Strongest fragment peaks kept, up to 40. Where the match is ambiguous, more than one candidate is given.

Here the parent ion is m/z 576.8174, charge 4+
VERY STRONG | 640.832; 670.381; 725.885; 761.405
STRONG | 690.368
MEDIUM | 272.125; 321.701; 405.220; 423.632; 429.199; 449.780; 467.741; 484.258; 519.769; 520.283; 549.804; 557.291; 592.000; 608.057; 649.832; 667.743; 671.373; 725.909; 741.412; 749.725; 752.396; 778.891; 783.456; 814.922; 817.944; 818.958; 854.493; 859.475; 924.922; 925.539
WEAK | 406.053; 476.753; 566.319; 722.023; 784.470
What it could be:
  IKDEAIIAAVELSNRYITER - highly likely
Share of listed intensity explained: 73%
Cleavages seen: 7 of 19
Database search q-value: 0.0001
Observed mass: 2303.240 Da
Order not fixed by the main ion series: I1-A5, E11-L12, S13-R20
Matched peaks: y8 2+ = 519.769, y10 2+ = 640.832, y11 2+ = 690.368, y12 2+ = 725.885, y12 3+ = 484.258, y13 2+ = 761.405, y14 2+ = 817.944, b5 = 557.291, b6 = 670.381, b7 = 783.456, b8 = 854.493, b9 = 925.539, y7-NH3 2+ = 467.741, y13-H2O 2+ = 752.396, int DEAI = 429.199

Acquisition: Proteolysis: trypsin. The peptides were measured on timsTOF Pro.